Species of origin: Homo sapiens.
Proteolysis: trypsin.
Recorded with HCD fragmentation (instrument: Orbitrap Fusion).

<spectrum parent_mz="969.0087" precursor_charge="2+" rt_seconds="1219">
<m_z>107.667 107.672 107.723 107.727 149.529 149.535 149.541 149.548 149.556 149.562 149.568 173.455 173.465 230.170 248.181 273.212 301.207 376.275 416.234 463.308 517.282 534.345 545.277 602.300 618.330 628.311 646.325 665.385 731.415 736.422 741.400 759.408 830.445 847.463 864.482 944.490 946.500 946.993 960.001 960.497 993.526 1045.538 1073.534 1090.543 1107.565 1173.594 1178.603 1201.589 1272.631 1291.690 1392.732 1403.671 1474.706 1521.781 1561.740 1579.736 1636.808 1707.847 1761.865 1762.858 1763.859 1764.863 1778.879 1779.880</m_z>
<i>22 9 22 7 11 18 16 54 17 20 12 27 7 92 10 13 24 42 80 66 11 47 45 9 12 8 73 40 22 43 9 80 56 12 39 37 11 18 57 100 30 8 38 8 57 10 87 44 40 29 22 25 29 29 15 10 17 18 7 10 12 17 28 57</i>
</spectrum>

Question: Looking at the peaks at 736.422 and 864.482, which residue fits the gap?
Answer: Gap: 128.060 | Match: glutamine (Q) | Residue mass: 128.059

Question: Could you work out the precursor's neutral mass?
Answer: Evaluating 2 × (m/z − 1.00728) gives 1936.003 Da.

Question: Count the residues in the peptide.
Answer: The peptide is 14 residues long.

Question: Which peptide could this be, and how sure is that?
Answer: [+229.1629]-ADETIANEQAMASK[+229.1629]
P(correct): 0.99

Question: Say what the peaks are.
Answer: y1 376.275 | y2 463.308 | y3 534.345 | y4 665.385 | y5 736.422 | y6 864.482 | y7 993.526 | y8 1107.565 | y9 1178.603 | y10 1291.690 | y11 1392.732 | y12 1521.781 | y13 1636.808 | b1 301.207 | b2 416.234 | b3 545.277 | b4 646.325 | b5 759.408 | b6 830.445 | b7 944.490 | b8 1073.534 | b9 1201.589 | b10 1272.631 | b11 1403.671 | b12 1474.706 | b13 1561.740 | y8-NH3 1090.543 | b4-H2O 628.311 | b5-H2O 741.400 | a1 273.212 | a3 517.282 | a4 618.330 | a5 731.415 | a8 1045.538 | a9 1173.594 | prec-H2O^2 960.001 | prec-NH3^2 960.497 | tag ion 230.170

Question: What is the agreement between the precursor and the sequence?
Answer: m/z calculated: 969.0061. Resulting error: +2.6 ppm.

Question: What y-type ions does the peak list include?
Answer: y1, y2, y3, y4, y5, y6, y7, y8, y9, y10, y11, y12 and y13.

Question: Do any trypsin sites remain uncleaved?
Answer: The peptide contains none.